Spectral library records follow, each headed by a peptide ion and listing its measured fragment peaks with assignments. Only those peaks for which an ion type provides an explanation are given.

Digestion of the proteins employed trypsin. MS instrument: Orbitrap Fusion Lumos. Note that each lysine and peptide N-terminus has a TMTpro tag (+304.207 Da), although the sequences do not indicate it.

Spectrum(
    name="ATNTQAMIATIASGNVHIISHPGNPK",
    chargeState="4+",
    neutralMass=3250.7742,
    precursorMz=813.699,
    moz=np.array([376.25,451.32,548.37,591.34,692.39,702.40,816.49,837.48,891.48,916.50,1022.53,1040.58,1153.66,1154.66]),
    RelativeIntensity=np.array([25,34,88,31,19,17,100,25,83,27,64,28,18,23]),
    label=["b1+","y1+","y2+","b3+","b4+","y10++","y5+","y13++","b6+","y15++","b7+","y7+","y8+","y8+ isotope"]
)
Confidence in the match: confident

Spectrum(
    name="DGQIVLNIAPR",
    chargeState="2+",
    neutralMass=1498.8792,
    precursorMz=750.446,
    moz=np.array([228.13,255.14,272.17,299.17,305.21,326.18,343.21,398.24,412.25,420.24,456.29,477.26,553.31,570.34,577.33,605.32,683.42,690.41,718.40,741.44,741.93,782.49,817.47,895.57,930.56,1023.63,1044.60,1080.65,1157.68,1228.72]),
    RelativeIntensity=np.array([4,19,14,3,7,9,11,2,2,31,8,3,5,10,5,24,9,3,39,7,10,13,27,10,15,3,21,100,9,6]),
    label=["internal LN","y2-NH3+","y2+","internal GQI","intact tag","y3-NH3+","y3+","internal GQIV","internal LNIA","b1+","y4+","b2+","y5-NH3+","y5+","a3+","b3+","y6+","a4+","b4+","precursor-H2O++","precursor-NH3++","y7+","b5+","y8+","b6+","y9+","b7+","y10+","b8+","b9+"]
)
Confidence in the match: confident

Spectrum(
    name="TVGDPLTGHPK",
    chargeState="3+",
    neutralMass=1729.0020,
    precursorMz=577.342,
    moz=np.array([305.21,406.26,451.32,527.32,548.37,562.35,677.38,774.43,843.50,859.52,887.51,1045.58]),
    RelativeIntensity=np.array([13,8,46,17,100,12,88,6,10,5,9,14]),
    label=["intact tag","b1+","y1+","y7++","y2+","b3+","b4+","b5+","y5+","a6+","b6+","b8+"]
)
Confidence in the match: confident